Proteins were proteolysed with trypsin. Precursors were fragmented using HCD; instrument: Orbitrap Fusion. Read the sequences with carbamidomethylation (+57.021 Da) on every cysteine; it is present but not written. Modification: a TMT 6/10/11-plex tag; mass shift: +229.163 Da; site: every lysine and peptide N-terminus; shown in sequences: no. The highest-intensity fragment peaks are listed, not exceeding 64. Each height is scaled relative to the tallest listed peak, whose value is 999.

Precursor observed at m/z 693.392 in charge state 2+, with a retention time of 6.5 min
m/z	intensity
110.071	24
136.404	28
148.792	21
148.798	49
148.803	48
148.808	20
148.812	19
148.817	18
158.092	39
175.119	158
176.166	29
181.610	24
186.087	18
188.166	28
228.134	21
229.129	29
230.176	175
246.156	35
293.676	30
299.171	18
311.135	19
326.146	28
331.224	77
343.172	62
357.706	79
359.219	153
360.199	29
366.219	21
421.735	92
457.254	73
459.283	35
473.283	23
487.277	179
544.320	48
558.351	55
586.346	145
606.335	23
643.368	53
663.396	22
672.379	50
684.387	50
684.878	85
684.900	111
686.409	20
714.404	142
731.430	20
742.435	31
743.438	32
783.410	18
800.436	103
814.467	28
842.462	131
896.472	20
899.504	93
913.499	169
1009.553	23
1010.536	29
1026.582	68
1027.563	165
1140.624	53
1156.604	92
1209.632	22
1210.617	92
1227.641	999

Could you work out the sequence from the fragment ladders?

Precursor m/z 693.392, charge 2+, neutral mass 1384.769 Da.

The y series goes from the C-terminus, and its starting value is water plus a proton (19.018):
y1 175.119: +156.101 = R
y2 246.156: +71.037 = A
y3 360.199: +114.043 = N
y4 473.283: +113.084 = L/I
y5 544.320: +71.037 = A
y6 672.379: +128.059 = Q
y7 800.436: +128.057 = Q
y8 899.504: +99.068 = V
y9 1027.563: +128.059 = Q
Last y ion to MH+: 358.21 = E with the terminal +229.16

b ladder, read from the N-terminal end, beginning with a proton (1.007):
b1 359.219: +358.212 = E with the terminal +229.16
b2 487.277: +128.058 = Q
b3 586.346: +99.069 = V
b4 714.404: +128.058 = Q
b5 842.462: +128.058 = Q
b6 913.499: +71.037 = A
b7 1026.582: +113.083 = L/I
b8 1140.624: +114.042 = N
Subtracting water and the last b ion from MH+: 227.14 = possibly A + R, or L/I + N, or Q + V

The peptide EQVQQALNAR is the match, with a theoretical mass of 1384.763 Da. The ladders do not distinguish L from I.

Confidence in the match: confident, 99%
Annotated peaks: 158.092 -> y1-17 | 175.119 -> y1 | 186.087 -> int(NA) | 228.134 -> int(QV) | 229.129 -> y2-17 | 246.156 -> y2 | 299.171 -> int(ALN) | 343.172 -> y3-17 | 359.219 -> b1 | 360.199 -> y3 | 459.283 -> a2 | 473.283 -> y4 | 487.277 -> b2 | 544.320 -> y5 | 558.351 -> a3 | 586.346 -> b3 | 672.379 -> y6 | 684.387 -> parent-18^2 | 684.878 -> parent-17^2 | 714.404 -> b4 | 783.410 -> y7-17 | 800.436 -> y7 | 814.467 -> a5 | 842.462 -> b5 | 896.472 -> b6-17 | 899.504 -> y8 | 913.499 -> b6 | 1009.553 -> b7-17 | 1010.536 -> y9-17 | 1026.582 -> b7 | 1027.563 -> y9 | 1140.624 -> b8